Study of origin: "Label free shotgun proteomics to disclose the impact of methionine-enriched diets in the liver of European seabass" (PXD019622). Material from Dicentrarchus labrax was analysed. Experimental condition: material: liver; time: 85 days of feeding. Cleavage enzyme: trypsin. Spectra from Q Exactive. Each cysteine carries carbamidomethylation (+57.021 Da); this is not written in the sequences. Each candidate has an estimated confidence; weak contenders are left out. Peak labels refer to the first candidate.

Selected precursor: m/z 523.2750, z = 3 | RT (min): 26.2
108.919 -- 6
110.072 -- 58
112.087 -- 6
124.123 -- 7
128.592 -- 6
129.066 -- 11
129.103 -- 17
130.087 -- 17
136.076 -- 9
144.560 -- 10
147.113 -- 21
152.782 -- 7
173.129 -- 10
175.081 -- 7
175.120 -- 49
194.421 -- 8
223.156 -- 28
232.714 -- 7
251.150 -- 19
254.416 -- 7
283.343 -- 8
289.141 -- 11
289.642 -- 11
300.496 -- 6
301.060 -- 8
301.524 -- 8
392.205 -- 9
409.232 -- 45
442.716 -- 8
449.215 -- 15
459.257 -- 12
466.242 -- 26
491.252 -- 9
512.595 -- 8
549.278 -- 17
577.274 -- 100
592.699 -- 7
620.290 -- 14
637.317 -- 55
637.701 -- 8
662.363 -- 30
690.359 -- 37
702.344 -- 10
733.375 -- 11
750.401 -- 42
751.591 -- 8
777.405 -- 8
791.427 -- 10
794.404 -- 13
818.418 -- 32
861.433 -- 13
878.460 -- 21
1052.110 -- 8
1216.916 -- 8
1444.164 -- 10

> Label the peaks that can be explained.
y1 175.120; y3 409.232; y5 637.317; y6 750.401; y7 878.460; b3 449.215; b4 577.274; b4^2 289.141; b5 690.359; b6 818.418; y3-17 392.205; y5-17 620.290; y6-17 733.375; y7-17 861.433; a4 549.278; a5 662.363; Imm-H 110.072; Imm-R-17 112.087; Imm-Y 136.076

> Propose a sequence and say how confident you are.
REYQIQLNNPHR (very strong)

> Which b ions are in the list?
b3, b4, b5 and b6.